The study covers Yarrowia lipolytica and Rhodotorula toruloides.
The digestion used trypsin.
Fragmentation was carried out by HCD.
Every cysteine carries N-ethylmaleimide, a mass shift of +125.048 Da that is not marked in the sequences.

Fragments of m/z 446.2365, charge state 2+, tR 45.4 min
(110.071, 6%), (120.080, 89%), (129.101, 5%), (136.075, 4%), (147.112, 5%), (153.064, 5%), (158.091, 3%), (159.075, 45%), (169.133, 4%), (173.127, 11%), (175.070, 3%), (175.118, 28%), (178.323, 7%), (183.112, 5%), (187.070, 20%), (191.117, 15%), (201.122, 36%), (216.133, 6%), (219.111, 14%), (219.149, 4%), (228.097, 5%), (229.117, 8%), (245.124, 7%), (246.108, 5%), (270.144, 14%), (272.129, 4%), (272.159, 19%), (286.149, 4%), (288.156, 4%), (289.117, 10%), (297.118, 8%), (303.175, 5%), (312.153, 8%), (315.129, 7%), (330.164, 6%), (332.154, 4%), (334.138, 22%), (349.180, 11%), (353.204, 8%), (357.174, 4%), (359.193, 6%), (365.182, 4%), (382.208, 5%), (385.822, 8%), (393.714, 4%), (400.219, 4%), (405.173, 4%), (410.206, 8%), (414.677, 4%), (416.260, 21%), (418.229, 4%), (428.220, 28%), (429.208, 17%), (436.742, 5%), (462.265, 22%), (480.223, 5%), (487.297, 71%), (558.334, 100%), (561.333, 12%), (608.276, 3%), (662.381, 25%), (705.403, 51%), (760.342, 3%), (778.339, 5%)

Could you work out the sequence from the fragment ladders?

Precursor record: m/z 446.2365 | charge 2+ | neutral mass 890.458 Da.

y-ion series, C-terminus onward, starting at 19.018 (water plus a proton):
y1 175.118: +156.100 = R
y2 303.175: +128.057 = Q
y3 416.260: +113.085 = L/I
y4 487.297: +71.037 = A
y5 558.334: +71.037 = A
y6 705.403: +147.069 = F
Last y -> MH+ (whole peptide): 186.06 = a gap (could be W, or A + D, or E + G, in either order)

b ions: N-terminus first, starting mass one proton (1.007):
b ion 187.070: +186.063 = a gap (could be W, or A + D, or E + G, in either order)
b ion 334.138: +147.068 = F
b ion 405.173: +71.035 = A

So far the sequence reads <gap 186.063>FAALQR, with masses in place of the unread parts. Any L could be I.

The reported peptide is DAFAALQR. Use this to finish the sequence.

The gap of 186.063 is DA, calculated 186.064.
Total: 890.461 Da calculated, 890.458 Da from the precursor.

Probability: 0.99
Peak labels:
120.080 → F immonium
158.091 → y(1)-17
159.075 → a(2)
175.118 → y(1)
187.070 → b(2)
191.117 → int. AF-28
219.111 → int. AF
286.149 → y(2)-17
303.175 → y(2)
334.138 → b(3)
353.204 → y(6)^2+
405.173 → b(4)
416.260 → y(3)
487.297 → y(4)
558.334 → y(5)
705.403 → y(6)